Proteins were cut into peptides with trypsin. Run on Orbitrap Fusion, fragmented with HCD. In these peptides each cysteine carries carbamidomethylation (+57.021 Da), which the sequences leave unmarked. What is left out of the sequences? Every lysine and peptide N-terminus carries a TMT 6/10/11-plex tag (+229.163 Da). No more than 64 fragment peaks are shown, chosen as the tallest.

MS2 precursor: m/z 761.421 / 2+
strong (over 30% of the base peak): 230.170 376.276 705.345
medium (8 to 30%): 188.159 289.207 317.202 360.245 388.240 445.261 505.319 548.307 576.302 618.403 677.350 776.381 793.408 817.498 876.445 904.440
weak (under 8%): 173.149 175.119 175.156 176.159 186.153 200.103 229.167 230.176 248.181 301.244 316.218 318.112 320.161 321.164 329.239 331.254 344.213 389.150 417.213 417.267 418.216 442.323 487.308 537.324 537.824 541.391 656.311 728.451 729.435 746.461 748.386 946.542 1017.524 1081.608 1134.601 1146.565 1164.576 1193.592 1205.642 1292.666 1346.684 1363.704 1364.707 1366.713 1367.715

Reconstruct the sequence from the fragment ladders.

The precursor m/z of 761.421 at charge 2+ translates to a neutral mass of 1520.827 Da.

y series (read from the C-terminus; start 19.018, water plus a proton):
y1 376.276: +357.258 = K(+229.16)
y2 505.319: +129.043 = E
y3 618.403: +113.084 = L/I
y4 746.461: +128.058 = Q
y5 817.498: +71.037 = A
y6 946.542: +129.044 = E
y8 1134.601: +188.059 = a gap (could be G + M, in either order)
y9 1205.642: +71.041 = A
End of the y ladder to MH+: 316.19 = S with the terminal +229.16

b ladder as read from the N-terminus, with a proton (1.007) as the base:
b1 317.202: +316.195 = S with the terminal +229.16
b2 388.240: +71.038 = A
b3 445.261: +57.021 = G
b4 576.302: +131.041 = M
b5 705.345: +129.043 = E
b6 776.381: +71.036 = A
b7 904.440: +128.059 = Q
b8 1017.524: +113.084 = L/I
b9 1146.565: +129.041 = E
What remains between the final b ion and the whole peptide (MH+, less water)? 357.26 = K(+229.16)

Matched peptide: SAGMEAQLEK. Calculated mass: 1520.827 Da. Caveat: nothing in these steps tells L from I.

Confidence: 0.99
Ions assigned: 376.276 y1; 505.319 y2; 618.403 y3; 746.461 y4; 817.498 y5; 946.542 y6; 1134.601 y8; 1205.642 y9; 317.202 b1; 388.240 b2; 445.261 b3; 576.302 b4; 705.345 b5; 776.381 b6; 904.440 b7; 1017.524 b8; 1146.565 b9; 487.308 y2-H2O; 728.451 y4-H2O; 729.435 y4-NH3; 289.207 a1; 360.245 a2; 417.267 a3; 548.307 a4; 677.350 a5; 748.386 a6; 876.445 a7; 200.103 AQ internal; 318.112 GME internal; 389.150 AGME internal; 230.170 tag ion